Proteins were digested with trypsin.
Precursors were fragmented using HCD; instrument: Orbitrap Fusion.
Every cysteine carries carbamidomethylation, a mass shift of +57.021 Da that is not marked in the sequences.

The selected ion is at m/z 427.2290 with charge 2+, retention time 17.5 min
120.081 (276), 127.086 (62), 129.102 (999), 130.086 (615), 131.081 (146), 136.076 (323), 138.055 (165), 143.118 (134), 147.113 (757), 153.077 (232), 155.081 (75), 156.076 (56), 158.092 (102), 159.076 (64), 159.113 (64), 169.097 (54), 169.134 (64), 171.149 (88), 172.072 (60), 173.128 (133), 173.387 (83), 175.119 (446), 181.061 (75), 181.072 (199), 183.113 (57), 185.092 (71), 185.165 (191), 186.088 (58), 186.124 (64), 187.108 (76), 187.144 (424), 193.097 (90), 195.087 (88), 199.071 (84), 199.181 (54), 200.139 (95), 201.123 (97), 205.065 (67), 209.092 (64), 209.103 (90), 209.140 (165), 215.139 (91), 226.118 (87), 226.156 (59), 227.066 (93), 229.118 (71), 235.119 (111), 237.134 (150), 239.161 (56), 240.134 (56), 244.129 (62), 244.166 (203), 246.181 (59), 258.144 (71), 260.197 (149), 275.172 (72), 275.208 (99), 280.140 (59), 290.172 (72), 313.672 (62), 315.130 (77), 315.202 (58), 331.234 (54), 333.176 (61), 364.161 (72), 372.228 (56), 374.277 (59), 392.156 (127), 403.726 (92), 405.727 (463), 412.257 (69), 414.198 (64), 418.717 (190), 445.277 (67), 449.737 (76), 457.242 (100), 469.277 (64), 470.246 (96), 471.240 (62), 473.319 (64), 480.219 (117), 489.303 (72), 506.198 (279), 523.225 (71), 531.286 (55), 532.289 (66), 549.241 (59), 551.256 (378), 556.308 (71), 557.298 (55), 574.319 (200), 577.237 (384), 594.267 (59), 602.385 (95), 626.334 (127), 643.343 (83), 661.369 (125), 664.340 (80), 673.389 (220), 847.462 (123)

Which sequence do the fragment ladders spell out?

A neutral mass of 852.443 Da follows from the precursor at m/z 427.2290 with charge 2+.

y ladder as read from the C-terminus, with water plus a proton (19.018) as the base:
y1 147.113: +128.095 = K
y2 260.197: +113.084 = L/I
y3 331.234: +71.037 = A
y4 445.277: +114.043 = N
y5 574.319: +129.042 = E
y6 673.389: +99.070 = V
Subtracting the last y ion from MH+: 180.06 = H with the terminal +43.01

Series: b; read from: N-terminus; start: a proton (1.007):
b1 181.072: +180.065 = H with the terminal +43.01
b2 280.140: +99.068 = V
b4 523.225: +243.085 = tentatively D + Q, or E + N, or G + W, order unknown
b5 594.267: +71.042 = A
Final b -> MH+ less water: 241.17 = tentatively K + L/I, order unknown

This spectrum was matched to (carb)-HVENALK, which has a computed mass of 852.445 Da. These steps cannot tell L from I.

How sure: 90%
Assigned peaks: 129.102 y1-H2O, 130.086 y1-NH3, 147.113 y1, 153.077 a1, 181.072 b1, 260.197 y2, 280.140 b2, 315.130 int ENA, 331.234 y3, 414.198 int VENA, 418.717 parent-NH3^2, 445.277 y4, 506.198 b4-NH3, 523.225 b4, 556.308 y5-H2O, 557.298 y5-NH3, 574.319 y5, 577.237 b5-NH3, 594.267 b5, 673.389 y6